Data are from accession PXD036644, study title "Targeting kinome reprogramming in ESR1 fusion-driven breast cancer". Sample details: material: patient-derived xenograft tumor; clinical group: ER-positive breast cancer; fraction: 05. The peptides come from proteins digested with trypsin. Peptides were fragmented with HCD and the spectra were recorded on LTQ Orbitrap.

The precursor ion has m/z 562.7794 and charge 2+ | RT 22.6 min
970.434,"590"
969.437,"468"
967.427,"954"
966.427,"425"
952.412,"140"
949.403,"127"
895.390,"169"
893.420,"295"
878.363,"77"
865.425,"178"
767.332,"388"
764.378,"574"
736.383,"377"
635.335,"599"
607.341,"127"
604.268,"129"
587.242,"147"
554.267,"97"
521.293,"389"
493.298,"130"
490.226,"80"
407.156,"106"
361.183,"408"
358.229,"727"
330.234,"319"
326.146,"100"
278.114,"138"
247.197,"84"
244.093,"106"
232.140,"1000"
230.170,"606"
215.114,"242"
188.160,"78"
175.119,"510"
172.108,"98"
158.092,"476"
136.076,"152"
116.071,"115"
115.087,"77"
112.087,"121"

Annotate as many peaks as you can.
immonium R-NH3 = 112.087 | immonium Y = 136.076 | y1-NH3+ = 158.092 | y1+ = 175.119 | y2-NH3+ = 215.114 | tag ion = 230.170 | y2+ = 232.140 | int(NE) = 244.093 | int(YN) = 278.114 | a1+ = 330.234 | b1+ = 358.229 | y3+ = 361.183 | int(YNE) = 407.156 | y4+ = 490.226 | a2+ = 493.298 | b2+ = 521.293 | parent-NH3++ = 554.267 | y5-NH3+ = 587.242 | y5+ = 604.268 | a3+ = 607.341 | b3+ = 635.335 | a4+ = 736.383 | b4+ = 764.378 | y6+ = 767.332 | a5+ = 865.425 | b5+ = 893.420

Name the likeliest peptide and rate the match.
(+229.16)-QYNEEGR
Certainty: 0.99

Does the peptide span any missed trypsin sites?
None present.

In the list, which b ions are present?
b1, b2, b3, b4 and b5.

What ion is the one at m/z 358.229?
m/z 358.229 is b1+: the first residue (Q), charge 1+.

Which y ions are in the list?
y1, y2, y3, y4, y5 and y6.